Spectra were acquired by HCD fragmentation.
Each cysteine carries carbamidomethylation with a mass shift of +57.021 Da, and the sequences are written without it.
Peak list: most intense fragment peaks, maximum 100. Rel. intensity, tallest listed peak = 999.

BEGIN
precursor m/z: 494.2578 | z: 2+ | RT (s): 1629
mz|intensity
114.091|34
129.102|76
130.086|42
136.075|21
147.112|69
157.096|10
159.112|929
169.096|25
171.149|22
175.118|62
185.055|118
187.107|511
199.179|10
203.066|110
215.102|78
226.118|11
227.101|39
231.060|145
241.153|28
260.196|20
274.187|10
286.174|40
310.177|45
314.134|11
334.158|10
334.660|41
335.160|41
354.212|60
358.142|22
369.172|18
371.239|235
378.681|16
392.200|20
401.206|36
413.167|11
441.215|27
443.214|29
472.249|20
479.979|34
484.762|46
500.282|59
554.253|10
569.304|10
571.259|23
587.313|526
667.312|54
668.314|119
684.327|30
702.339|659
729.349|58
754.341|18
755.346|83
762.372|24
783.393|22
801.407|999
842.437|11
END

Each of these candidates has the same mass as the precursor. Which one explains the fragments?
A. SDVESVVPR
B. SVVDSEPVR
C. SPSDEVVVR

SVVDSEPVR, candidate B. Matches among the b and y ions: 3 for A, 10 for B and 2 for C.

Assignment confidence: secure
Assigned peaks: 159.11 -> a2+, 169.10 -> b2-H2O+, 175.12 -> y1+, 185.06 -> internal-DS-H2O, 187.11 -> b2+, 203.07 -> internal-DS, 215.10 -> internal-VD, 227.10 -> internal-EP, 274.19 -> y2+, 286.17 -> b3+, 314.13 -> internal-SEP, 354.21 -> y3-NH3+, 371.24 -> y3+, 392.20 -> y7-H2O++, 401.21 -> b4+, 500.28 -> y4+, 569.30 -> y5-H2O+, 587.31 -> y5+, 684.33 -> y6-H2O+, 702.34 -> y6+, 783.39 -> y7-H2O+, 801.41 -> y7+